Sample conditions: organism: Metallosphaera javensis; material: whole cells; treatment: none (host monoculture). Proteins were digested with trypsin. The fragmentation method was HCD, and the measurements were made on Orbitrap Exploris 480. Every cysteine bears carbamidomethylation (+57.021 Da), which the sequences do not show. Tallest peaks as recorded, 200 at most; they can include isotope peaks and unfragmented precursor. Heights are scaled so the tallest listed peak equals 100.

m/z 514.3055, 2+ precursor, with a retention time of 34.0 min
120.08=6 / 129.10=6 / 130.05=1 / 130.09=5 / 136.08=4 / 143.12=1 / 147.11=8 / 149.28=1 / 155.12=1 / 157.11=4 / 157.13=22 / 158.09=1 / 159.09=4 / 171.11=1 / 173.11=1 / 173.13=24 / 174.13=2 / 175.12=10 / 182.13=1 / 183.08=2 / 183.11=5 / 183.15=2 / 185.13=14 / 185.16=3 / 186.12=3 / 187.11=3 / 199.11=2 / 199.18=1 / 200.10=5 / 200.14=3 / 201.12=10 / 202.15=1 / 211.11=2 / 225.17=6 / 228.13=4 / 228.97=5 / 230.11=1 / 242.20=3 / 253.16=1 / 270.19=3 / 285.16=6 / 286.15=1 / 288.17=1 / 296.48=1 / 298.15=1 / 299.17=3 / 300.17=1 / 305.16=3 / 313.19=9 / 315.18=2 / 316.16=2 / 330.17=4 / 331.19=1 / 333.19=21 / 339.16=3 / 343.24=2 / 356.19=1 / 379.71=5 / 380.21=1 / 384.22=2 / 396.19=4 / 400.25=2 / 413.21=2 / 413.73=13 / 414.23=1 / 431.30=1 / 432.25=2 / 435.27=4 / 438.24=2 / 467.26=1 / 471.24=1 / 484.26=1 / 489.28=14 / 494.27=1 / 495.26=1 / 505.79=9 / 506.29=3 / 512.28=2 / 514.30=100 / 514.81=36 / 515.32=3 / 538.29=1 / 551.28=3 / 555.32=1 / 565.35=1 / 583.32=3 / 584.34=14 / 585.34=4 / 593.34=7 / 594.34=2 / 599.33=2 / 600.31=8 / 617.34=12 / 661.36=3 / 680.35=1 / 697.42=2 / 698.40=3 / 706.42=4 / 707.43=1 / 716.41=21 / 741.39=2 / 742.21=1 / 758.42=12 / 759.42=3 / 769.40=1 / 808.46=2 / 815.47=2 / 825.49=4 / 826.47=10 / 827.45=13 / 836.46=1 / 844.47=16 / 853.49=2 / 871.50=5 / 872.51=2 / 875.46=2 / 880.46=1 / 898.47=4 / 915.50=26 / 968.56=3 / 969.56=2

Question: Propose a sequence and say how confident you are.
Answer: RLPPEIFR, probability 99%

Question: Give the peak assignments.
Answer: 120.08 imm F; 157.11 y1-H2O; 158.09 y1-NH3; 175.12 y1; 242.20 a2; 253.16 b2-NH3; 270.19 b2; 288.17 b5-H2O^2; 305.16 y2-NH3; 331.19 y5^2; 379.71 y6^2; 380.21 y6^2 M+1; 435.27 y3; 505.79 precursor-NH3^2; 506.29 precursor-NH3^2 M+1; 514.30 precursor^2; 514.81 precursor^2 M+1; 565.35 a5; 593.34 b5; 594.34 b5 M+1; 661.36 y5; 706.42 b6; 707.43 b6 M+1; 741.39 y6-NH3; 758.42 y6; 759.42 y6 M+1; 825.49 a7; 836.46 b7-NH3; 853.49 b7; 871.50 y7; 872.51 y7 M+1
Probably mixed in: TVEIPSGPVK, 2+, precursor 513.79. Ions: 147.11 y1; 201.12 b2; 330.17 b3; 343.24 y3; 400.25 y4; 584.34 y6; 697.42 y7; 826.47 y8